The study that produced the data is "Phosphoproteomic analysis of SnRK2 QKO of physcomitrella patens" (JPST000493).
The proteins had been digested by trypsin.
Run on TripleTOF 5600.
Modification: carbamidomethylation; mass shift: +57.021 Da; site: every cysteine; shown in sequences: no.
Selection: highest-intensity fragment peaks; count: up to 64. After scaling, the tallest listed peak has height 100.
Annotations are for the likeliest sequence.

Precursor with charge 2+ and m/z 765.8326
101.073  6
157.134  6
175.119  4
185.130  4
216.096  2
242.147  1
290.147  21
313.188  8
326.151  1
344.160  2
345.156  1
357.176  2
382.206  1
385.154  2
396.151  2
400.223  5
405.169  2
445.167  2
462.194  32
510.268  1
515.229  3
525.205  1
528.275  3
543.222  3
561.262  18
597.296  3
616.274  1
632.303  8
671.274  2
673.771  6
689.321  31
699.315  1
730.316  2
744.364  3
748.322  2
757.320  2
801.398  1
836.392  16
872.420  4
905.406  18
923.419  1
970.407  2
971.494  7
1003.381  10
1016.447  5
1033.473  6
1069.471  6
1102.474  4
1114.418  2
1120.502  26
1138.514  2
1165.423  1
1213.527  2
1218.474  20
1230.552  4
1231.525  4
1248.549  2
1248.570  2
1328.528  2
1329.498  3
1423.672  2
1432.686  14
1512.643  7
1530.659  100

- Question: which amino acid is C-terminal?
  It is arginine (R).

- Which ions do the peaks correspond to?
  175.119 → y1+
290.147 → y2+
405.169 → y3+
462.194 → y4+
561.262 → y5+
632.303 → y6+
689.321 → y7+
836.392 → y8+
1003.381 → y9+
1218.474 → y11+
673.771 → y12++
730.316 → y13++
185.130 → b2+
313.188 → b3+
400.223 → b4+
528.275 → b5+
970.407 → b9+
1069.471 → b10+
445.167 → y4-NH3+
905.406 → y9-H3PO4+
1033.473 → y10-H3PO4+
1114.418 → y10-NH3+
1120.502 → y11-H3PO4+
1248.570 → y12-H3PO4+
1328.528 → y12-H2O+
1329.498 → y12-NH3+
382.206 → b4-H2O+
510.268 → b5-H2O+
597.296 → b6-H3PO4+
744.364 → b7-H3PO4+
801.398 → b8-H3PO4+
872.420 → b9-H3PO4+
971.494 → b10-H3PO4+
157.134 → a2+
757.320 → precursor-NH3++
1530.659 → precursor+
216.096 → int(QS)
101.073 → immonium Q

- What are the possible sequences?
  ALQSQS(+79.97)FGAVGDDR
Confidence: 0.99

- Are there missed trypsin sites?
  There are none.

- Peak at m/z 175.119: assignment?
  m/z 175.119 corresponds to y1+, i.e. the last residue (R), charge 1+.